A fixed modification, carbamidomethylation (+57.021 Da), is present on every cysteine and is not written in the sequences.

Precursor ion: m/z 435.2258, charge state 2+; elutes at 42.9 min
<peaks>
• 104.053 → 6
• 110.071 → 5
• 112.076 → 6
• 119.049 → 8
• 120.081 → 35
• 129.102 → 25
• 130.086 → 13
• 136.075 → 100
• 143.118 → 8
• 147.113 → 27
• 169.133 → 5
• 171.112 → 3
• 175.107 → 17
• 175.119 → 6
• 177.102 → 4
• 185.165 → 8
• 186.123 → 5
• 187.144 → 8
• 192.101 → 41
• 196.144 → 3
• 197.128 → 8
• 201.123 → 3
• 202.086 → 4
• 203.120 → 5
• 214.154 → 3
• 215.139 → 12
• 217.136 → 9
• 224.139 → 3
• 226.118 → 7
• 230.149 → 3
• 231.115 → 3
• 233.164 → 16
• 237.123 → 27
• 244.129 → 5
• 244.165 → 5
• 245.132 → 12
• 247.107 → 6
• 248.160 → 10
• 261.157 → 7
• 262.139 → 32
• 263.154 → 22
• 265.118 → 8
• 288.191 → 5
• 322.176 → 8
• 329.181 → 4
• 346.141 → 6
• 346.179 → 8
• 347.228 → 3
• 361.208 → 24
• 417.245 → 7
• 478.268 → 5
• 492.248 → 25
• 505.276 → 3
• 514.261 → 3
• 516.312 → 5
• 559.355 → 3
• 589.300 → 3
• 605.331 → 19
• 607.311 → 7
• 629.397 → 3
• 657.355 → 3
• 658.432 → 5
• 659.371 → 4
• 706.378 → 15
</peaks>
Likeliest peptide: YTIMVDK [very strong]
Mods: none | Chemical formula: C39H64N8O12S | Monoisotopic mass: 868.4364 Da | Explained intensity: 57% | Backbone bonds with an ion: 6 of 6 | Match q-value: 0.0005 | Organism: Homo sapiens
Assignments: 104.053: M immonium; 129.102: y1-H2O; 130.086: y1-NH3; 136.075: Y immonium; 147.113: y1; 187.144: int. TI-CO; 197.128: int. TI-H2O; 203.120: int. MV-CO; 215.139: int. TI; 217.136: int. IM-CO; 231.115: int. MV; 237.123: a2; 244.129: y2-H2O; 245.132: int. IM; 247.107: b2-H2O; 262.139: y2; 265.118: b2; 346.141: int. MVD; 346.179: int. TIM; 361.208: y3; 492.248: y4; 605.331: y5; 706.378: y6

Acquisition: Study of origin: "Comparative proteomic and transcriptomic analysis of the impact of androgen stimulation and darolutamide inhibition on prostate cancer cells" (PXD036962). Sample from Homo sapiens. Sample conditions: strain: VCaP; material: prostate cancer cell line. The digesting enzyme was trypsin. The fragmentation method was HCD, and the measurements were made on Q Exactive Plus.